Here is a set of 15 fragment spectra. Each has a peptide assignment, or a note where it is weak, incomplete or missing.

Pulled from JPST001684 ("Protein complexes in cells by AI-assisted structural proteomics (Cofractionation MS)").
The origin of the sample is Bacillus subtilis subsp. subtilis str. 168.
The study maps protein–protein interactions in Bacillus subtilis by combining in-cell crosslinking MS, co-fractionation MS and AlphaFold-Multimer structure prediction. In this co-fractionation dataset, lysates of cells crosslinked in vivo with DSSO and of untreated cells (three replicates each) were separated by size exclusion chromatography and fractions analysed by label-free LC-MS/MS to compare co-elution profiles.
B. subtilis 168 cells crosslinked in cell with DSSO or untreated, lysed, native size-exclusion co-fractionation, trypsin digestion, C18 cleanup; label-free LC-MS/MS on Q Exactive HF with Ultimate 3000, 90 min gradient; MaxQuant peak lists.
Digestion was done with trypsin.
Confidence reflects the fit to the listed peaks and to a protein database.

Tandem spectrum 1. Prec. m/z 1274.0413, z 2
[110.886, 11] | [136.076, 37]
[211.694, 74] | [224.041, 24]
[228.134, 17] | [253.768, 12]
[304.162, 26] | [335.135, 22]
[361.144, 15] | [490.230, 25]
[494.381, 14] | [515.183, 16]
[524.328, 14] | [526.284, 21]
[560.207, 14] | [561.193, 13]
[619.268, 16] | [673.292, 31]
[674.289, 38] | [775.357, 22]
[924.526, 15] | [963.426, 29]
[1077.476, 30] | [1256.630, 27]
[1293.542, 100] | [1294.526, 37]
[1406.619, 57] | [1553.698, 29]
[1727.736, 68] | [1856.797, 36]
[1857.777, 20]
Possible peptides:
1) ENYGNIEC[+71.0371]FISENGMGVEGEER	high, 90%
Protein's organism: Bacillus subtilis
Matched peaks:
* 304.162 = y2+
* 490.230 = y4+
* 619.268 = y5+
* 775.357 = y7+
* 963.426 = y9+
* 1077.476 = y10+
* 1293.542 = y12+
* 1406.619 = y13+
* 1553.698 = y14+
* 1727.736 = y15+
* 1856.797 = y16+
* 560.207 = b5-H2O+
* 561.193 = b5-NH3+
* 673.292 = b6-H2O+
* 674.289 = b6-NH3+
* 228.134 = int(NI)
* 335.135 = int(NYG)
* 136.076 = imm. Y

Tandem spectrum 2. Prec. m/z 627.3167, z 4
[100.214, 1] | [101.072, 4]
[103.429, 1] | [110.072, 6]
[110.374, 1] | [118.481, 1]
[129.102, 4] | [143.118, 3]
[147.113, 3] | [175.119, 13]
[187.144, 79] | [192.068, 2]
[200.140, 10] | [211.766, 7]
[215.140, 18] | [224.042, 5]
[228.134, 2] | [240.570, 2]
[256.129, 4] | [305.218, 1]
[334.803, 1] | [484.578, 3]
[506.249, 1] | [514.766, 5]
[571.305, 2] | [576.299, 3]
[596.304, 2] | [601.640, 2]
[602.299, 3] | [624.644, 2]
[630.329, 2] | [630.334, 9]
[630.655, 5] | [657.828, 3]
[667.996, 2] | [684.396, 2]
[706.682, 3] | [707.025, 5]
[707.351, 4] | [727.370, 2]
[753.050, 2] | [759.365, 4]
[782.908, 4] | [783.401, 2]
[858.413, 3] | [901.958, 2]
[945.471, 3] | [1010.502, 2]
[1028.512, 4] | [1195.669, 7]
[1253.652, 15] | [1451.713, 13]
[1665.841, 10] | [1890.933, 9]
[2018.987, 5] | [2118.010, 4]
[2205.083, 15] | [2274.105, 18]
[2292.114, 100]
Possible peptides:
1) TLSSVESHTIHYGHIVDRPSDR	very high, 99%
Precursor mass error: +0.7 ppm; Matched intensity: 70%; Cleavages seen: 13 of 21; Protein's organism: Bacillus subtilis
Matched peaks:
* 175.119 = y1+
* 630.334 = y5+
* 576.299 = y10++
* 657.828 = y11++
* 1451.713 = y12+
* 484.578 = y12+++
* 782.908 = y13++
* 1665.841 = y14+
* 901.958 = y15++
* 601.640 = y15+++
* 945.471 = y16++
* 630.655 = y16+++
* 2018.987 = y17+
* 706.682 = y18+++
* 2205.083 = y19+
* 2292.114 = y20+
* 215.140 = b2+
* 2274.105 = y20-H2O+
* 187.144 = a2+
* 110.072 = imm. H

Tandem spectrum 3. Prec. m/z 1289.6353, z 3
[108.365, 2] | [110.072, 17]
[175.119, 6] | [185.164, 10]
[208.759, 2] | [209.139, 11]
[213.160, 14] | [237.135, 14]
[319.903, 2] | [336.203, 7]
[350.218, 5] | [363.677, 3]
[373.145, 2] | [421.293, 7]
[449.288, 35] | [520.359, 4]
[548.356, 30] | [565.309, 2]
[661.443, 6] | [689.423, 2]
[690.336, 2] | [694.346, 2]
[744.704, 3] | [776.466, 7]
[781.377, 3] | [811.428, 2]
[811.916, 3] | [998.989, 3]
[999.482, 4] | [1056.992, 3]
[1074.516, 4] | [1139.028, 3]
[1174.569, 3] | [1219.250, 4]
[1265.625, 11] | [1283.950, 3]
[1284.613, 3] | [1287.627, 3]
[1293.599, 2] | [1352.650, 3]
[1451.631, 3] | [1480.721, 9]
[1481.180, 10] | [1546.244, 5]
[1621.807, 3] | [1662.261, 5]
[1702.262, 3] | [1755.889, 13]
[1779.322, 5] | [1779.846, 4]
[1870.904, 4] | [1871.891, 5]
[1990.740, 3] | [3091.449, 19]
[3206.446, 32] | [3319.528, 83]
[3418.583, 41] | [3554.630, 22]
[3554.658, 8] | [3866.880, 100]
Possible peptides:
1) VIVHVIDMSGLEGRDPYDDYLTINQELSEYNLR	high, 90%
Precursor mass error: +0.2 ppm; Matched intensity: 82%; Cleavages seen: 15 of 32; Protein's organism: Bacillus subtilis
Matched peaks:
* 175.119 = y1+
* 565.309 = y4+
* 694.346 = y5+
* 781.377 = y6+
* 1265.625 = y10+
* 1755.889 = y14+
* 1870.904 = y15+
* 1287.627 = y21++
* 1480.721 = y25++
* 3091.449 = y26+
* 1546.244 = y26++
* 3206.446 = y27+
* 3319.528 = y28+
* 3418.583 = y29+
* 213.160 = b2+
* 449.288 = b4+
* 548.356 = b5+
* 661.443 = b6+
* 776.466 = b7+
* 1621.807 = b15+
* 811.428 = b15++
* 998.989 = b18++
* 185.164 = a2+
* 421.293 = a4+
* 520.359 = a5+
* 1283.950 = prec-NH3+++
* 3866.880 = prec+
* 209.139 = int(VH-CO)
* 237.135 = int(VH)
* 336.203 = int(VHV)
* 350.218 = int(IVH)
* 110.072 = imm. H
* 999.482 = b18++ isotope

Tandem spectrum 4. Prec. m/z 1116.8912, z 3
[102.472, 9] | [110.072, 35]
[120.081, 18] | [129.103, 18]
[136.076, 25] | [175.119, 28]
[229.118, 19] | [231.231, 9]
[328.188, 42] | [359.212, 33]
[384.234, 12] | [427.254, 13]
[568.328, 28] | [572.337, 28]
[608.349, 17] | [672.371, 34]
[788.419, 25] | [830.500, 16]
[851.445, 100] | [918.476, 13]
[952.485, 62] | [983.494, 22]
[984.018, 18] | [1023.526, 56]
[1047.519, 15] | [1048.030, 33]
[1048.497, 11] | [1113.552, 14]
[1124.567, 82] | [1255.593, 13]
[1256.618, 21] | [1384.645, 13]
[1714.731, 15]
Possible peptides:
1) RNIPVHILAEAEYSIEEEMTATPADFFVR	very high, 99%
Precursor mass error: +0.6 ppm; Matched intensity: 76%; Cleavages seen: 14 of 28; Protein's organism: Bacillus subtilis
Matched peaks:
* 175.119 = y1+
* 568.328 = y4+
* 851.445 = y7+
* 952.485 = y8+
* 1023.526 = y9+
* 1124.567 = y10+
* 1255.593 = y11+
* 1384.645 = y12+
* 384.234 = b3+
* 359.212 = b6++
* 830.500 = b7+
* 572.337 = b10++
* 672.371 = b12++
* 918.476 = b16++
* 1047.519 = b18++
* 788.419 = b14-H2O++
* 427.254 = int(ILAE)
* 110.072 = imm. H
* 120.081 = imm. F
* 136.076 = imm. Y
* 1048.030 = b18++ isotope

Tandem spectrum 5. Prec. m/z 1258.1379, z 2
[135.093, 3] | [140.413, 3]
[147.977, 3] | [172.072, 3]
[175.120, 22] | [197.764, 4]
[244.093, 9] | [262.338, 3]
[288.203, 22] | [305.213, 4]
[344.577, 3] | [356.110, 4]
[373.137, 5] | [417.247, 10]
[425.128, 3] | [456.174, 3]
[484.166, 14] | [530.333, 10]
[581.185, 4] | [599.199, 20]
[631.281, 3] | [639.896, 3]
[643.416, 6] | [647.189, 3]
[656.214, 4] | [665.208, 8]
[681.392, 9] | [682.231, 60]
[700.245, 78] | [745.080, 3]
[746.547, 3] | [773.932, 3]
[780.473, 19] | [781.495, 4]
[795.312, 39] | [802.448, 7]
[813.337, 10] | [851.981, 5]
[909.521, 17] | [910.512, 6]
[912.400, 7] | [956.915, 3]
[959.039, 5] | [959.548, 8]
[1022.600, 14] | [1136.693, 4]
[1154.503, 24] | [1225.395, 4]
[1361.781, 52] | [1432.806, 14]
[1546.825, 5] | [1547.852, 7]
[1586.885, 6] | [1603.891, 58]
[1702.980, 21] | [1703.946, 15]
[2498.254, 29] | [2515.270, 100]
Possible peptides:
1) (pyro)-QEDQDTLVGNAPELIEHLLEIR	very high, 99%
Precursor mass error: +0.4 ppm; Matched intensity: 84%; Cleavages seen: 17 of 21; Protein's organism: Bacillus subtilis
Matched peaks:
* 175.120 = y1+
* 288.203 = y2+
* 417.247 = y3+
* 530.333 = y4+
* 643.416 = y5+
* 780.473 = y6+
* 909.521 = y7+
* 1022.600 = y8+
* 1361.781 = y11+
* 681.392 = y11++
* 1432.806 = y12+
* 773.932 = y13++
* 1603.891 = y14+
* 802.448 = y14++
* 1702.980 = y15+
* 851.981 = y15++
* 959.039 = y17++
* 356.110 = b3+
* 484.166 = b4+
* 599.199 = b5+
* 700.245 = b6+
* 813.337 = b7+
* 912.400 = b8+
* 1154.503 = b11+
* 1586.885 = y14-NH3+
* 581.185 = b5-H2O+
* 682.231 = b6-H2O+
* 795.312 = b7-H2O+
* 456.174 = a4+
* 2515.270 = prec+
* 172.072 = int(GN)
* 244.093 = int(DQ)
* 373.137 = int(EDQ)
* 959.548 = y17++ isotope

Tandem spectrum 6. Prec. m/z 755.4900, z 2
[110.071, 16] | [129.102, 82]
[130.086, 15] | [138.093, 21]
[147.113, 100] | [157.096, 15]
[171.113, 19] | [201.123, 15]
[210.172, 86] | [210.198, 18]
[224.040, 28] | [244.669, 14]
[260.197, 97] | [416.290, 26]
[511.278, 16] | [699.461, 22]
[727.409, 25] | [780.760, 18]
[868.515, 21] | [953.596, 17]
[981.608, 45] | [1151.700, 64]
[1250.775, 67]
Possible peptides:
1) RSLELVIGILGVLK	high, 90%
Precursor mass error: +0.0 ppm; Matched intensity: 67%; Cleavages seen: 6 of 13; Protein's organism: Bacillus subtilis
Matched peaks:
* 147.113 = y1+
* 260.197 = y2+
* 416.290 = y4+
* 868.515 = b8+
* 981.608 = b9+
* 1151.700 = b11+
* 1250.775 = b12+
* 129.102 = y1-H2O+
* 130.086 = y1-NH3+
* 157.096 = int(GV)
* 171.113 = int(IG)
* 201.123 = int(SL)

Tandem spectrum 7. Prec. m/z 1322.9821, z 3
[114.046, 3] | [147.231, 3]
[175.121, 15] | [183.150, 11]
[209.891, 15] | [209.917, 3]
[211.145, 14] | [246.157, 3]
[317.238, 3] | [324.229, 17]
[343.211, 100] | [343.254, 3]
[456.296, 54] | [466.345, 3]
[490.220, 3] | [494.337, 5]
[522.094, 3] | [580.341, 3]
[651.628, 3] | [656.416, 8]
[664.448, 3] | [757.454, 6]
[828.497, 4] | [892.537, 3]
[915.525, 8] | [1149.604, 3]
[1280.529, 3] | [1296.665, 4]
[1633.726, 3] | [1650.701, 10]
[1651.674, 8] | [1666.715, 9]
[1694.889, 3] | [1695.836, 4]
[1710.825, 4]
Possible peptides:
1) WVGM[+15.9949]C[+71.0371]GEMAGDEIAIPILLGLGLDEFSM[+15.9949]SATSILPAR	moderate, 70%
2) WVGMC[+71.0371]GEM[+15.9949]AGDEIAIPILLGLGLDEFSM[+15.9949]SATSILPAR	very low, 20%
The peaks do not settle the modification site.
Protein's organism: Bacillus subtilis
Matched peaks, assuming the first:
* 175.121 = y1+
* 246.157 = y2+
* 343.211 = y3+
* 456.296 = y4+
* 656.416 = y6+
* 757.454 = y7+
* 828.497 = y8+
* 915.525 = y9+
* 1149.604 = y11+
* 1296.665 = y12+
* 1710.825 = y16+
* 490.220 = b4+
* 1650.701 = b15+
* 183.150 = int(IP-CO)
* 211.145 = int(IP)
* 324.229 = int(IPI)
* 494.337 = int(PILLG)

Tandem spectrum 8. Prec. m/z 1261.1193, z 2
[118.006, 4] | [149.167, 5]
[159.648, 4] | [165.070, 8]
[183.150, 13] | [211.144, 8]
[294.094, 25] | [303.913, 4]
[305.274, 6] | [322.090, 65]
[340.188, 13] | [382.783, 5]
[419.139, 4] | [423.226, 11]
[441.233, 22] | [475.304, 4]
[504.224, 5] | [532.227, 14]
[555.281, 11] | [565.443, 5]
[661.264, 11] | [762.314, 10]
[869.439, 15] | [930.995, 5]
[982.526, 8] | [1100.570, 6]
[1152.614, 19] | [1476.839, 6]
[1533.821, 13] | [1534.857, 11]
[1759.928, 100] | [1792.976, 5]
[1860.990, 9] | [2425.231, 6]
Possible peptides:
1) M[+15.9949]C[+71.0371]PIETPEGPNIGLINSLSSYAK	high, 90%
Protein's organism: Bacillus subtilis
Matched peaks:
* 555.281 = y5+
* 869.439 = y8+
* 982.526 = y9+
* 1152.614 = y11+
* 1533.821 = y15+
* 1759.928 = y17+
* 1860.990 = y18+
* 930.995 = y18++
* 1100.570 = y21++
* 322.090 = b2+
* 419.139 = b3+
* 532.227 = b4+
* 661.264 = b5+
* 762.314 = b6+
* 294.094 = a2+
* 183.150 = int(PI-CO)
* 211.144 = int(PI)
* 340.188 = int(PIE)
* 441.233 = int(PIET)

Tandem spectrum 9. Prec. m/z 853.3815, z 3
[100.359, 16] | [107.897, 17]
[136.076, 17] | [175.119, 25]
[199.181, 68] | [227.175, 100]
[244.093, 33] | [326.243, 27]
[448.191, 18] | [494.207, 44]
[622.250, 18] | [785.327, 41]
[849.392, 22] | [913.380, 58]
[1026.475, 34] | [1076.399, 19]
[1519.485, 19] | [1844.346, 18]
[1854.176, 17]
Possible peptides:
1) ILVMNEDGTMNENALQYQGM(ox)DR	high, 90%
Precursor mass error: -0.8 ppm; Matched intensity: 79%; Cleavages seen: 8 of 21; Protein's organism: Bacillus subtilis
Matched peaks:
* 175.119 = y1+
* 494.207 = y4+
* 622.250 = y5+
* 785.327 = y6+
* 913.380 = y7+
* 1026.475 = y8+
* 227.175 = b2+
* 326.243 = b3+
* 448.191 = y7-H2O++
* 199.181 = a2+
* 244.093 = int(NE)
* 136.076 = imm. Y

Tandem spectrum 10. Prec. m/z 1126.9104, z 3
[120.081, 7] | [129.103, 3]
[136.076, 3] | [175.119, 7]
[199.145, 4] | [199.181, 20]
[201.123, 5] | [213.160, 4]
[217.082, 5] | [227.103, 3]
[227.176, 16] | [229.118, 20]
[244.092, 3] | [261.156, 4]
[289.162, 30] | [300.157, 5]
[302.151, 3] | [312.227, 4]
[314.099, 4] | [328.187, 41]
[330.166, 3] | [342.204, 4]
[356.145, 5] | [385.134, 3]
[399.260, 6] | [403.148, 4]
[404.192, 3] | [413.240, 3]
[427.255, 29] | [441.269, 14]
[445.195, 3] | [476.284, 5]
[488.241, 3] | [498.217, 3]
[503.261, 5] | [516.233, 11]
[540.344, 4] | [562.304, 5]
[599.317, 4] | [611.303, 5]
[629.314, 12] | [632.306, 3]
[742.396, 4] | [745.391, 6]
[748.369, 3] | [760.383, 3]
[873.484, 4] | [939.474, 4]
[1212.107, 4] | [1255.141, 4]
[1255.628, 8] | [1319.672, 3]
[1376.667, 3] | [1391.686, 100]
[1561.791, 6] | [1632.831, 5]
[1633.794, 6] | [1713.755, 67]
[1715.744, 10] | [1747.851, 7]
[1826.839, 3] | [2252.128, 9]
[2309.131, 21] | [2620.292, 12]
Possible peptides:
1) ILADSEIQSLGPFFLDAGIPEEYKLEVDNR	very high, 99%
Precursor mass error: +1.9 ppm; Matched intensity: 58%; Cleavages seen: 18 of 29; Protein's organism: Bacillus subtilis
Matched peaks:
* 175.119 = y1+
* 289.162 = y2+
* 404.192 = y3+
* 503.261 = y4+
* 632.306 = y5+
* 745.391 = y6+
* 873.484 = y7+
* 1391.686 = y11+
* 1561.791 = y13+
* 1632.831 = y14+
* 1747.851 = y15+
* 2252.128 = y19+
* 2309.131 = y20+
* 1255.141 = y22++
* 227.176 = b2+
* 413.240 = b4+
* 629.314 = b6+
* 742.396 = b7+
* 2620.292 = y23-NH3+
* 611.303 = b6-H2O+
* 939.474 = b9-H2O+
* 199.181 = a2+
* 201.123 = int(SL)
* 217.082 = int(SE)
* 227.103 = int(PE)
* 229.118 = int(LD)
* 244.092 = int(DAG)
* 300.157 = int(LAD)
* 302.151 = int(GPF)
* 330.166 = int(SEI)
* 342.204 = int(LEV)
* 356.145 = int(PEE)
* 403.148 = int(ADSE)
* 445.195 = int(DSEI)
* 120.081 = imm. F
* 136.076 = imm. Y

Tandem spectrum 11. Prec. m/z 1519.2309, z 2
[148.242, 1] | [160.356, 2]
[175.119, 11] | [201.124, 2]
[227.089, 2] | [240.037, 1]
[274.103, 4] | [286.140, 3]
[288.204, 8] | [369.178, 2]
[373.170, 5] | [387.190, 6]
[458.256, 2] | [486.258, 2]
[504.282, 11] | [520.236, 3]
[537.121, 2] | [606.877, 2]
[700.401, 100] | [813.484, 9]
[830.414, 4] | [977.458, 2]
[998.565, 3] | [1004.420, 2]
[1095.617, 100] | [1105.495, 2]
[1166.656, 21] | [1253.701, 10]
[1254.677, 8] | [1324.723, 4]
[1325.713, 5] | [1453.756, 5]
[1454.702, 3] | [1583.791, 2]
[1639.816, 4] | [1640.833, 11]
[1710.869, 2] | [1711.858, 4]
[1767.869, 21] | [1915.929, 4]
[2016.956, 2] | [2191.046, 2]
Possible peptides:
1) LSGEVFGSAC[+71.0371]TFGAGEEASAPGQIPVSELR	high, 90%
Protein's organism: Bacillus subtilis
Matched peaks:
* 175.119 = y1+
* 288.204 = y2+
* 504.282 = y4+
* 700.401 = y6+
* 813.484 = y7+
* 998.565 = y9+
* 1095.617 = y10+
* 1166.656 = y11+
* 1324.723 = y13+
* 1453.756 = y14+
* 1710.869 = y17+
* 201.124 = b2+
* 387.190 = b4+
* 486.258 = b5+
* 369.178 = b4-H2O+
* 1105.495 = b11-H2O+
* 274.103 = int(SGE)
* 286.140 = int(GEV)
* 373.170 = int(SGEV)
* 1711.858 = y17+ isotope

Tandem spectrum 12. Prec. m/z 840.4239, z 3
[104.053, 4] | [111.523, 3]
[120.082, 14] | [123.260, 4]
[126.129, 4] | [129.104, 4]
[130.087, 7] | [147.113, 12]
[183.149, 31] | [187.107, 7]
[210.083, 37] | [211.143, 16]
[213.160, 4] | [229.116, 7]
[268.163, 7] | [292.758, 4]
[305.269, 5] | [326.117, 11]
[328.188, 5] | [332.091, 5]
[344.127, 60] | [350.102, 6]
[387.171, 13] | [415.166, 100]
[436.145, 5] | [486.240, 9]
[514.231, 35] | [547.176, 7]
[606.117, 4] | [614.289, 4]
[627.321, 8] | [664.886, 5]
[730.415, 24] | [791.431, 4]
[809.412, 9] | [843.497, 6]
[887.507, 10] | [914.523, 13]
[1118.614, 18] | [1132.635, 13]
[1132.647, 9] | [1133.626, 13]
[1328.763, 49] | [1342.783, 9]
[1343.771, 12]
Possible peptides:
1) (pyro)-QTMAVISDM(ox)SQPLGFAIGNALEVK	high, 90%
Precursor mass error: +2.0 ppm; Matched intensity: 72%; Cleavages seen: 10 of 23; Protein's organism: Bacillus subtilis
Matched peaks:
* 147.113 = y1+
* 730.415 = y7+
* 843.497 = y8+
* 914.523 = y9+
* 1118.614 = y11+
* 1328.763 = y13+
* 664.886 = y13++
* 344.127 = b3+
* 415.166 = b4+
* 514.231 = b5+
* 627.321 = b6+
* 129.104 = y1-H2O+
* 130.087 = y1-NH3+
* 328.188 = y6-H2O++
* 326.117 = b3-H2O+
* 387.171 = a4+
* 486.240 = a5+
* 183.149 = int(PL-CO)
* 211.143 = int(PL)
* 213.160 = int(VI)
* 332.091 = int(SDM(ox)-H2O)
* 350.102 = int(SDM(ox))
* 104.053 = imm. M
* 120.082 = imm. F

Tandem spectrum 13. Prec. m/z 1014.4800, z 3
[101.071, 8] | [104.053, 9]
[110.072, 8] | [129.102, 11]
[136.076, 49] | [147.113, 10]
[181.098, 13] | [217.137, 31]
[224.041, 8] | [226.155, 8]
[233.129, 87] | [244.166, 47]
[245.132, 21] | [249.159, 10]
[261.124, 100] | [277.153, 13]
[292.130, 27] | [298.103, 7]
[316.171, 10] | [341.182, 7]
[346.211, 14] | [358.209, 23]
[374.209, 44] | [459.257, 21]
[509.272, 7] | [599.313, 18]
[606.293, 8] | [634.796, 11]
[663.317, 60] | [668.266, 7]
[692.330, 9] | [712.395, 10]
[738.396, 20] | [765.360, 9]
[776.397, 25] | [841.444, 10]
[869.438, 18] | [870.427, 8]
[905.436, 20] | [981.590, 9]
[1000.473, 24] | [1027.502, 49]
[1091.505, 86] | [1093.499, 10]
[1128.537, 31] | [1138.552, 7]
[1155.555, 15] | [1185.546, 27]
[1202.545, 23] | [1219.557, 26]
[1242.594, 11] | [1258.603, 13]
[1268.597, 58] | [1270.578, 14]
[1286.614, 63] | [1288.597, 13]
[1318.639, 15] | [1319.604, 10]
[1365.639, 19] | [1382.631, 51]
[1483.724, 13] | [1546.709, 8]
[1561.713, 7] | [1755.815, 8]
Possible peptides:
1) MLATAIHMMQGTPYIYQGEELGM(ox)TNPK	very high, 99%
Precursor mass error: +0.5 ppm; Matched intensity: 87%; Cleavages seen: 21 of 26; Protein's organism: Bacillus subtilis
Matched peaks:
* 147.113 = y1+
* 244.166 = y2+
* 358.209 = y3+
* 459.257 = y4+
* 606.293 = y5+
* 663.317 = y6+
* 776.397 = y7+
* 905.436 = y8+
* 1091.505 = y10+
* 1219.557 = y11+
* 1382.631 = y12+
* 1755.815 = y15+
* 245.132 = b2+
* 316.171 = b3+
* 738.396 = b7+
* 869.438 = b8+
* 1000.473 = b9+
* 1128.537 = b10+
* 1185.546 = b11+
* 1286.614 = b12+
* 692.330 = b13++
* 1546.709 = b14+
* 129.102 = y1-H2O+
* 226.155 = y2-H2O+
* 341.182 = y3-NH3+
* 599.313 = y6-CH4SO+
* 712.395 = y7-CH4SO+
* 1027.502 = y10-CH4SO+
* 1202.545 = y11-NH3+
* 1268.597 = b12-H2O+
* 634.796 = b12-H2O++
* 1365.639 = b13-H2O+
* 765.360 = b14-NH3++
* 217.137 = a2+
* 841.444 = a8+
* 1258.603 = a12+
* 233.129 = int(PY-CO)
* 249.159 = int(YI-CO)
* 261.124 = int(PY)
* 277.153 = int(YI)
* 292.130 = int(YQ)
* 374.209 = int(PYI)
* 101.071 = imm. Q
* 104.053 = imm. M
* 110.072 = imm. H
* 136.076 = imm. Y

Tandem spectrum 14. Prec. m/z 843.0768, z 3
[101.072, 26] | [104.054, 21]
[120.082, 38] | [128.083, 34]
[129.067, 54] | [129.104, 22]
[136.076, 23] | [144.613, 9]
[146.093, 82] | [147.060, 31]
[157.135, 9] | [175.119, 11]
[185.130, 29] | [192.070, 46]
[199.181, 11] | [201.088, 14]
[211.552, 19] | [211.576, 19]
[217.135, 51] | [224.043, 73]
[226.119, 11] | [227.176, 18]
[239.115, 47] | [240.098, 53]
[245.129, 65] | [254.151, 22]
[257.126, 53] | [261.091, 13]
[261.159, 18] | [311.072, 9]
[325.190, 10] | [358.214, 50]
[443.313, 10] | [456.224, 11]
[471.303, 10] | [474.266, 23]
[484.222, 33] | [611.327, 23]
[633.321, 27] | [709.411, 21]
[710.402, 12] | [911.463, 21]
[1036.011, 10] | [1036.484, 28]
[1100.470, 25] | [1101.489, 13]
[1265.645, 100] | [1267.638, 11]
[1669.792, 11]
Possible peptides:
1) QQPFLLMEC[+71.0371]TPSAVNWHNVNK	high, 90%
Protein's organism: Bacillus subtilis
Matched peaks:
* 261.159 = y2+
* 474.266 = y4+
* 611.327 = y5+
* 911.463 = y7+
* 456.224 = y7++
* 1265.645 = y11+
* 633.321 = y11++
* 1669.792 = y14+
* 257.126 = b2+
* 129.104 = y1-H2O+
* 239.115 = b2-H2O+
* 240.098 = b2-NH3+
* 484.222 = b4-NH3+
* 709.411 = b6-H2O+
* 710.402 = b6-NH3+
* 101.072 = a1+
* 358.214 = int(PFL)
* 104.054 = imm. M
* 120.082 = imm. F

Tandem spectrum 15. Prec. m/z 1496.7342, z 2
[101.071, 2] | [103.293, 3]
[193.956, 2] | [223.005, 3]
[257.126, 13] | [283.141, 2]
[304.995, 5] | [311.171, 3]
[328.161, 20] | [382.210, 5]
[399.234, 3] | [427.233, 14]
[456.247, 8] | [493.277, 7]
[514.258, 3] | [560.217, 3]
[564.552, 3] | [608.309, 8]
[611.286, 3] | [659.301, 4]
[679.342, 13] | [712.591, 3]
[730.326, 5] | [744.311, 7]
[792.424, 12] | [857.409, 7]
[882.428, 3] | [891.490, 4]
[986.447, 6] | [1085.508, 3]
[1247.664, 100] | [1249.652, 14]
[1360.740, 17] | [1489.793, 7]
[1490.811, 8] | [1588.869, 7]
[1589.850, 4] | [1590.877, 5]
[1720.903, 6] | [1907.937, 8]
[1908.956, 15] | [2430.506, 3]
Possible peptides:
1) AGQAVSDDIEVGMMVEIPSTAVIADQFAK	very high, 99%
Precursor mass error: -1.0 ppm; Matched intensity: 78%; Cleavages seen: 17 of 28; Protein's organism: Bacillus subtilis
Matched peaks:
* 493.277 = y4+
* 608.309 = y5+
* 679.342 = y6+
* 792.424 = y7+
* 891.490 = y8+
* 1247.664 = y12+
* 1360.740 = y13+
* 1489.793 = y14+
* 1588.869 = y15+
* 1907.937 = y18+
* 257.126 = b3+
* 328.161 = b4+
* 427.233 = b5+
* 514.258 = b6+
* 744.311 = b8+
* 857.409 = b9+
* 986.447 = b10+
* 1085.508 = b11+
* 611.286 = b7-H2O+
* 101.071 = a2+
* 399.234 = a5+
* 456.247 = int(PSTAV)
* 1908.956 = y18+ isotope